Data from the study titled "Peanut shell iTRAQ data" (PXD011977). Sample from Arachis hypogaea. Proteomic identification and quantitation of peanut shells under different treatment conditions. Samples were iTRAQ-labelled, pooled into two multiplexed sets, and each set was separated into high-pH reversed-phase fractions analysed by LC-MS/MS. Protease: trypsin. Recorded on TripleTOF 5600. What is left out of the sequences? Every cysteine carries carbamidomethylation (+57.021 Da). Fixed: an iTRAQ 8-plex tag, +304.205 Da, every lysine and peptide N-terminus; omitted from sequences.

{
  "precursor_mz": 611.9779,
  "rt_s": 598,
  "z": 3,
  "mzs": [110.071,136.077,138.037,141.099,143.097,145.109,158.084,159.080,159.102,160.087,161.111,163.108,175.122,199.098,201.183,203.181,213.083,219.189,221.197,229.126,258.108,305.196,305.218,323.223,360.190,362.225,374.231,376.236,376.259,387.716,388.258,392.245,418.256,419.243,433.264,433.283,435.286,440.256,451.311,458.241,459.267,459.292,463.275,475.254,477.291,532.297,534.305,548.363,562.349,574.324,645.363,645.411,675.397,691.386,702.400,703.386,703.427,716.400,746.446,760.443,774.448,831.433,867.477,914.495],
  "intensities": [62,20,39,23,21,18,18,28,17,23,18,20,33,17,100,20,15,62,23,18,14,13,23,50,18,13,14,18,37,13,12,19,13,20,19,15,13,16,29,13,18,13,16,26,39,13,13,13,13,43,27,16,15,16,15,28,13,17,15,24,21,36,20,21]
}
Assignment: ATPEAASADAAVQTAR
ID confidence: almost certain
Close rivals: none close
Mods: only the fixed ones
Intensity explained: 22%
Backbone bonds with an ion: 8 of 15
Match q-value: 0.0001
Residues the ladder does not order: A1-T2, P3-E4, A5-A8, Q13-A15
Marked peaks:
175.122 y(1)
229.126 y(2)-NH3
258.108 int ADA
458.241 y(4)-NH3
459.292 b(2)-H2O
475.254 y(4)
477.291 b(2)
574.324 y(5)
645.363 y(6)
703.386 b(4)
716.400 y(7)
831.433 y(8)
914.495 b(7)-H2O